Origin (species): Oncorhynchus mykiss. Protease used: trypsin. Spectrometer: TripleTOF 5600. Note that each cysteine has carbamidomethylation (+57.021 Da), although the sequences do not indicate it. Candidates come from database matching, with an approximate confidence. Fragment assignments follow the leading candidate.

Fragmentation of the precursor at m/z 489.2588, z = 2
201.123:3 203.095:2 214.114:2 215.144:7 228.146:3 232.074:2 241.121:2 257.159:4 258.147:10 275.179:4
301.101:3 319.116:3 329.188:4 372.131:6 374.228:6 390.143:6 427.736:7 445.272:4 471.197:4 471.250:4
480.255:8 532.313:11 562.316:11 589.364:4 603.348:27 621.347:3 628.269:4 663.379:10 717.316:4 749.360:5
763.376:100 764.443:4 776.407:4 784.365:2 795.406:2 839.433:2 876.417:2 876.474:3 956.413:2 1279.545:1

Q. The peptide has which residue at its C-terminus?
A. Lysine, symbol K.

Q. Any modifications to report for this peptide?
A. Modifications to report: none.

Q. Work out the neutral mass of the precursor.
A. That works out to 976.503 Da: (m/z − 1.00728) × 2.

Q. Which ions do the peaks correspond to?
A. 232.074 internal CA, 257.159 y2-H2O, 258.147 y2-NH3, 390.143 internal CASA, 445.272 y4, 480.255 p-H2O²⁺, 532.313 y5, 603.348 y6, 763.376 y7, 876.474 y8

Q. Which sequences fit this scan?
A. TLCASAVQK
Conf.: confident

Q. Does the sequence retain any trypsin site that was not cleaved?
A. No missed sites.

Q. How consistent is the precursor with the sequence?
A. m/z calculated: 489.2579. Resulting error: +1.9 ppm.